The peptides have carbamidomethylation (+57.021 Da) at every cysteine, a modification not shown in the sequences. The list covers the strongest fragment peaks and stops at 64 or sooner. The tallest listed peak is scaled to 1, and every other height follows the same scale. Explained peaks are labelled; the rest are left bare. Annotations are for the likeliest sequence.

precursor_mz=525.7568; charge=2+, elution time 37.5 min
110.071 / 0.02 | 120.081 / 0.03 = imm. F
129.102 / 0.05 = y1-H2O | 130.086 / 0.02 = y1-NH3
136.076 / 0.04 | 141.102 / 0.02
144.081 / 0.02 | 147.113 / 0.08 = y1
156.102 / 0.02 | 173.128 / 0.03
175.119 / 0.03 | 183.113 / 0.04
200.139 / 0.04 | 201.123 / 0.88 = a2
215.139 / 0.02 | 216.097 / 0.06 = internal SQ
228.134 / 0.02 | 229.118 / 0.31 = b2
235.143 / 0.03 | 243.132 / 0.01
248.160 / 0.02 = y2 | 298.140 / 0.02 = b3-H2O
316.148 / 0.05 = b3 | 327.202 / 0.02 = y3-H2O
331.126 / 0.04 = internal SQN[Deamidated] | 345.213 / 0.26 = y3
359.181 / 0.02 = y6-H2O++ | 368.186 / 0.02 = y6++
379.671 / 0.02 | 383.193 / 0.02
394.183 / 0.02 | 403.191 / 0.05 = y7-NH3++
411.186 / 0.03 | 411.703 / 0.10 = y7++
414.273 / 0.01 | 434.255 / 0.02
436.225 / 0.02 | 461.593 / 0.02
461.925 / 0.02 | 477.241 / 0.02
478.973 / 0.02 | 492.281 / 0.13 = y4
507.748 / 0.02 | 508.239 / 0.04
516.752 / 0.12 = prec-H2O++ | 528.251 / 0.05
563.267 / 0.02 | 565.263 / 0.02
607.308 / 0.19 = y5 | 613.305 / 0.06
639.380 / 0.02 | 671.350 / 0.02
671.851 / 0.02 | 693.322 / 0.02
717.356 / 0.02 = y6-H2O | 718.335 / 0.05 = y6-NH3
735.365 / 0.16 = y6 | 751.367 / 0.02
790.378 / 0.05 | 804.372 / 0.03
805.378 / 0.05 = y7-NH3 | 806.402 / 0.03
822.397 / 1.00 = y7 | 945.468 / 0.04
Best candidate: DLSQN[Deamidated]FPTK
Posterior probability: 0.99
Modifications: deamidation on N5
Chemical formula: C46H71N11O17
Precursor mass error: -3.7 ppm
Intensity explained: 78%
From protein: UDP-glucose:glycoprotein glucosyltransferase 1 (UGGT1, Q9NYU2)
Protein's organism: Homo sapiens
Precursor neutral mass: 1049.499 Da
Order not fixed by the main ion series: D1-L2

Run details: Derived from Homo sapiens. The enzyme used for digestion was trypsin. Dissociation method: HCD.